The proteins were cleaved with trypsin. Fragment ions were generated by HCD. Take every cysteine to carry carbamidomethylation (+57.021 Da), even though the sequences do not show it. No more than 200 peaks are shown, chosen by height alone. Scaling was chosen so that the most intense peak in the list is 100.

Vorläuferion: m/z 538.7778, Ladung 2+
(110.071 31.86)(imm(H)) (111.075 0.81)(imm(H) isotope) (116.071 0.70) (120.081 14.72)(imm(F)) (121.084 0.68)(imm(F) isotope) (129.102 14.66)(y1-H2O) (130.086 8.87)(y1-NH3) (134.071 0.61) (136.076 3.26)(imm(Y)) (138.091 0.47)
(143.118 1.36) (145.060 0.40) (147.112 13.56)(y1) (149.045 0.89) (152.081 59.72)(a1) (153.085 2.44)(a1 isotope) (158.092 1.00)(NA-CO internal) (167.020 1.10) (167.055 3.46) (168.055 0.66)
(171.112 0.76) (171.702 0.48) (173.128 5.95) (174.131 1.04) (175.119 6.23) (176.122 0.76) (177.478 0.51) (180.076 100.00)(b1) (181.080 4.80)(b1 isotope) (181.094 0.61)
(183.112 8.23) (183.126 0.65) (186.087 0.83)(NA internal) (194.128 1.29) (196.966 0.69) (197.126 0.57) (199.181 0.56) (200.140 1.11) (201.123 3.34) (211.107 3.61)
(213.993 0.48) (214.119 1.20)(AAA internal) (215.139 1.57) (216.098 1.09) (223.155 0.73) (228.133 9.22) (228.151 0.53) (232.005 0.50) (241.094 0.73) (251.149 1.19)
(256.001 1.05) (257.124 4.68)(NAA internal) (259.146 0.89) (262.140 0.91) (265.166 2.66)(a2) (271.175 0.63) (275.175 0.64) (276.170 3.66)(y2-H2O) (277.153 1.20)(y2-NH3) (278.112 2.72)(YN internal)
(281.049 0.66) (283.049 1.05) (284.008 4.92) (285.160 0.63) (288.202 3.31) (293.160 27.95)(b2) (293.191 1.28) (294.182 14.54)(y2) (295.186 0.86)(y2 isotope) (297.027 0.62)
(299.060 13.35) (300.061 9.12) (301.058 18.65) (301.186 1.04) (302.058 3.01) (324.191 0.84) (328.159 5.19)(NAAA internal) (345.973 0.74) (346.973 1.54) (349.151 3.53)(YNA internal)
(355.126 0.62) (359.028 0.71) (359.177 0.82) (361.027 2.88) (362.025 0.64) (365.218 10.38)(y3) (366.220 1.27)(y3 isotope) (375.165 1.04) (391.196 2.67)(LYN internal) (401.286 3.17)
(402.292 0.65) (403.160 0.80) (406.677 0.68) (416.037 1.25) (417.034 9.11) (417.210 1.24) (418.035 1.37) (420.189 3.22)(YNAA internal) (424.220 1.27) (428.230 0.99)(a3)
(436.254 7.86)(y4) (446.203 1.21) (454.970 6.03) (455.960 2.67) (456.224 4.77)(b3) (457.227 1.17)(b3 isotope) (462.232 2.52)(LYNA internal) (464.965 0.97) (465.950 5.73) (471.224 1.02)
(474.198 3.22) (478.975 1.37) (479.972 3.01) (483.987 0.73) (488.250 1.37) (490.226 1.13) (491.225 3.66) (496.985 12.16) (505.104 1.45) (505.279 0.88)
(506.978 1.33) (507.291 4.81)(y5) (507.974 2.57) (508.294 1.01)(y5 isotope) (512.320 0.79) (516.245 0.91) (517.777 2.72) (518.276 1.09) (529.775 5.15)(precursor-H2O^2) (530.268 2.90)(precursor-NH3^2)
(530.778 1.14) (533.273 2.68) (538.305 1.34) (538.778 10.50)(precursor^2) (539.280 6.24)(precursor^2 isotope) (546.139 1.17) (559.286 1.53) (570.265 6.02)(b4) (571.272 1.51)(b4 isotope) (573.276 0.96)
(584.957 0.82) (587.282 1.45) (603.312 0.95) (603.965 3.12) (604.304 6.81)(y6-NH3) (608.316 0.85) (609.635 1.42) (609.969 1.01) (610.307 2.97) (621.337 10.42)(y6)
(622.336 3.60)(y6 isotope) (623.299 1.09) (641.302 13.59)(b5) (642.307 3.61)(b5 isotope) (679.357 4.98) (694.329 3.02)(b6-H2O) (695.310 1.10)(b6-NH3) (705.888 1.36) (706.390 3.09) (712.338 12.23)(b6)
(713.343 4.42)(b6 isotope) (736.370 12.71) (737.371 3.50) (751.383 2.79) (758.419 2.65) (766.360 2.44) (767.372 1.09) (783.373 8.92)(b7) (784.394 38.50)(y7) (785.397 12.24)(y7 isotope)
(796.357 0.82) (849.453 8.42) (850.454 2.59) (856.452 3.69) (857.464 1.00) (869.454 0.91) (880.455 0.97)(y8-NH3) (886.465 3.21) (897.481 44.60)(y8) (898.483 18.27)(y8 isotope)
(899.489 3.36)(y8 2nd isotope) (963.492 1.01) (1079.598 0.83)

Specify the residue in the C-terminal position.
Lysine, written K.

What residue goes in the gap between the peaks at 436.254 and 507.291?
The separation is 71.037, consistent with alanine (A) at residue mass 71.037.

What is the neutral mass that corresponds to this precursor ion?
Mass (neutral) 1075.541 Da, computed as (m/z − 1.00728) × 2.

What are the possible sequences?
(ac)-HLYNAAAFK
Confidence: almost certain
Alternative assignments: none

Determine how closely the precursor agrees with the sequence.
Computed m/z 538.7798, giving -3.7 ppm error.

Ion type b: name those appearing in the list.
b1, b2, b3, b4, b5, b6 and b7.